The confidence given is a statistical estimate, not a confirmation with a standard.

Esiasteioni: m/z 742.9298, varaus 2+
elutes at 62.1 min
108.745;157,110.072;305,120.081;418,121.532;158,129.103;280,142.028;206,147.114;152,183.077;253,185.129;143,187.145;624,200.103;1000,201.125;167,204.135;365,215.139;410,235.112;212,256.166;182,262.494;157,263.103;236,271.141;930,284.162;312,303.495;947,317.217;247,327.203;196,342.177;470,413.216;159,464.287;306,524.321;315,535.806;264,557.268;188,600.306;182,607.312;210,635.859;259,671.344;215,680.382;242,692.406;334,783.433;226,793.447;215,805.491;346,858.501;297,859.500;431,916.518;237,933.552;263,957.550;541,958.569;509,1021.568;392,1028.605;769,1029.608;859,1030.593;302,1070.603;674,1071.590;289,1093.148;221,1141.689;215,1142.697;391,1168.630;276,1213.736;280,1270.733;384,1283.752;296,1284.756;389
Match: TISIHQLIDFLGK, 99%
Modified residues: none
Calculated monoisotopic mass: 1483.8399 Da
Precursor error: +3.5 ppm
Share of listed intensity explained: 37%
Cleavages seen: 9 of 12
Observed mass: 1483.845 Da
Residues whose order the peaks leave open: T1-I2, S3-I4, I8-D9
Labelled peaks: 1070.603 y9, 187.145 a2, 120.081 immonium F, 215.139 b2, 1021.568 b9, 1270.733 y11, 204.135 y2, 805.491 y7, 692.406 y6, 284.162 b3-H2O, 464.287 y4, 110.072 immonium H, 129.103 y1-H2O, 1168.630 b10, 535.806 y9++, 933.552 y8, 635.859 y11++, 317.217 y3, 680.382 b6, 916.518 y8-NH3, 793.447 b7, 147.114 y1

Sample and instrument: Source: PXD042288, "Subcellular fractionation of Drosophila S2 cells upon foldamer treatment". Sample origin: Drosophila melanogaster. Cells were separated with a subcellular protein fractionation kit with an adapted MNase step, then digested by iST with SP3. Peptides were run on nanoLC C18 with a 50-min gradient and DDA on a Q Exactive HF or Orbitrap Exploris 480. Protease used: trypsin. Acquisition: HCD on Q Exactive HF.